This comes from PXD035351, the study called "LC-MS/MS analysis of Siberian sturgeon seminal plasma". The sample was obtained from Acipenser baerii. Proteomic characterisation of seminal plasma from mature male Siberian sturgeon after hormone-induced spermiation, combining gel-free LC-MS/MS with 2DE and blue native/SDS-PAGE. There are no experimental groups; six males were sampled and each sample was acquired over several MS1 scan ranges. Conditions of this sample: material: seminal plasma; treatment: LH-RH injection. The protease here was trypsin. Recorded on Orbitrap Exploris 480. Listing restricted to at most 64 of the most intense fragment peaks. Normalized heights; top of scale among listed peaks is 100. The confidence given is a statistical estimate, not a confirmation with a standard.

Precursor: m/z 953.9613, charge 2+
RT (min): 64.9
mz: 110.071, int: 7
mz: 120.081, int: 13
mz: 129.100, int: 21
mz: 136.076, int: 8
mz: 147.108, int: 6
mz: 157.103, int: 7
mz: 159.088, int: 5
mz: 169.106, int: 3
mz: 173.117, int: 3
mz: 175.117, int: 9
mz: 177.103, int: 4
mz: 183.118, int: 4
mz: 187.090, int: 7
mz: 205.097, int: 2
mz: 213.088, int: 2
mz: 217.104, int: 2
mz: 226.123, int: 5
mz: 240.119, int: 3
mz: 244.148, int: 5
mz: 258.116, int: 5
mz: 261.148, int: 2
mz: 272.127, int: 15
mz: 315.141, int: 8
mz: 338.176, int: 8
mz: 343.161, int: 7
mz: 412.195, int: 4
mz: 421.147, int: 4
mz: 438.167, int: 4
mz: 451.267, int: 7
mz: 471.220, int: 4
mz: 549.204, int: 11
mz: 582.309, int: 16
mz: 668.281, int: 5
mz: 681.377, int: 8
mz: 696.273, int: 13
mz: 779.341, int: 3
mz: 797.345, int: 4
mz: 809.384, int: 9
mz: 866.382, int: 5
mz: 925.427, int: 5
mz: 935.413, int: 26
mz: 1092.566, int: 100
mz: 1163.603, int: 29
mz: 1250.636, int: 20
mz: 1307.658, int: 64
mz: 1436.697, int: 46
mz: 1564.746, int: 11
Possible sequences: {"GVNAEEGSAPWQVMLYR": "99%"}
PTMs: none
Chemical formula: C84H127N23O26S
Calculated monoisotopic mass: 1905.9043 Da
Precursor mass error: +1.9 ppm
Bond coverage: 9 of 16
From protein: Prothrombin (EOD39_1097, A0A444UGT7)
Labelled peaks: 129.100 a2; 136.076 immonium Y; 175.117 y1; 412.195 int. PWQ; 451.267 y3; 471.220 b5; 582.309 y4; 681.377 y5; 797.345 b9-H2O; 1092.566 y8; 1163.603 y9; 1250.636 y10; 1307.658 y11; 1436.697 y12